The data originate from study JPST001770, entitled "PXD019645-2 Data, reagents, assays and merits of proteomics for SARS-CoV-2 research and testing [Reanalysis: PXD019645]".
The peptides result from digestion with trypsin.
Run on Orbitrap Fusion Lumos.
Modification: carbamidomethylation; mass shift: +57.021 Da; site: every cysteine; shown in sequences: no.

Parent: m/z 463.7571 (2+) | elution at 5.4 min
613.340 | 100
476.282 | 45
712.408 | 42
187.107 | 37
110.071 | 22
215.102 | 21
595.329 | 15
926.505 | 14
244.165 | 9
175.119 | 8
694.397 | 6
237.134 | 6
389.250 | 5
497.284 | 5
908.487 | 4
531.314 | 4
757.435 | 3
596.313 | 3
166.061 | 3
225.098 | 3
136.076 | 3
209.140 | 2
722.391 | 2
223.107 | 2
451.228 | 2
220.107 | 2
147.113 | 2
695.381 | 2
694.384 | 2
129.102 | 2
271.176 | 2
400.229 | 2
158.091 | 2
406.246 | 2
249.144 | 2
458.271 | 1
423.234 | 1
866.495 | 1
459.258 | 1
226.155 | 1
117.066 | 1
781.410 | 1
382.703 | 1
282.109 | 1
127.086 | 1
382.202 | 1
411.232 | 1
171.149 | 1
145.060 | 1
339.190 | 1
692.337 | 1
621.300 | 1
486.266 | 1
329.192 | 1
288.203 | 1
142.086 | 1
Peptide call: DVVHSTLR [near certain, 99%]
Modified residues: none | Chemical formula: C39H67N13O13 | Theoretical neutral mass: 925.4981 Da | Mass error: +1.6 ppm | Intensity explained: 84% | Cleavages seen: 7 of 7 | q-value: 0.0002
Peaks accounted for:
immonium H: 110.071
y1-NH3: 158.091
y1: 175.119
a2: 187.107
int VH-CO: 209.140
b2: 215.102
int HS: 225.098
int VH: 237.134
y2-NH3: 271.176
y2: 288.203
y3: 389.250
y7²⁺: 406.246
a4: 423.234
b4: 451.228
y4-H2O: 458.271
y4-NH3: 459.258
y4: 476.282
y5-H2O: 595.329
y5-NH3: 596.313
y5: 613.340
b6-H2O: 621.300
y6-H2O: 694.397
y6-NH3: 695.381
y6: 712.408
precursor: 926.505